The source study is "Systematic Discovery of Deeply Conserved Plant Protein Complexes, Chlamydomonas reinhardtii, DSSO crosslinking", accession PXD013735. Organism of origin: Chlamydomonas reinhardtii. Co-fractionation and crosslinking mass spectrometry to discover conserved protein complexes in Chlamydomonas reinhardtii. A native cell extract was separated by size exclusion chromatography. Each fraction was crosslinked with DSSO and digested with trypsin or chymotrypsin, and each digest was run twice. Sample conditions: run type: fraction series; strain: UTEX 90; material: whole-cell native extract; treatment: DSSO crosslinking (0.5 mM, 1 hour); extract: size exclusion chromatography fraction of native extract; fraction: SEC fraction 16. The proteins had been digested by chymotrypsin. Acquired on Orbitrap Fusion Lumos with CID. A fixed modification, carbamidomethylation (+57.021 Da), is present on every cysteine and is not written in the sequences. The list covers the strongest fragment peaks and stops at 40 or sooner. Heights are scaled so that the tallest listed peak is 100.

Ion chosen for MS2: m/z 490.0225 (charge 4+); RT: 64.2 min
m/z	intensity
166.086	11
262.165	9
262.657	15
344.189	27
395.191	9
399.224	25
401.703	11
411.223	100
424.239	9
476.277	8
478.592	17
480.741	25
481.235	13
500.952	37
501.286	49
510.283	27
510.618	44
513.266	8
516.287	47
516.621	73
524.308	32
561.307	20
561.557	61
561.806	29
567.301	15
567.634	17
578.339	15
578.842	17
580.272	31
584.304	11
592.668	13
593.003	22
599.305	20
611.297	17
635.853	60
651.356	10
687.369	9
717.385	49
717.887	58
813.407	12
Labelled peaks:
411.223,y3 +TKY
524.308,y4 +I
262.657,y4++
687.369,y5 +Y
344.189,y5++
401.703,y6++ +D
578.339,b10++
635.853,b11++ +D
424.239,b11+++
717.385,b12++ +Y
478.592,b12+++
516.287,b13+++ +I
592.668,b15+++ +TK
516.621,b13+++ isotope
578.842,b10++ isotope
593.003,b15+++ isotope
717.887,b12++ isotope
Best candidate: RLTLDEKVTVDYITKY
Match probability: 90%
Monoisotopic mass: 1956.0568 Da
Error: +2.1 ppm
Source protein: Proteasome subunit alpha type (CHLRE_01g030850v5, A8HQI6)
Organism: Chlamydomonas reinhardtii
Measured neutral mass: 1956.061 Da
Order not shown by the fragments: R1-V10, T14-K15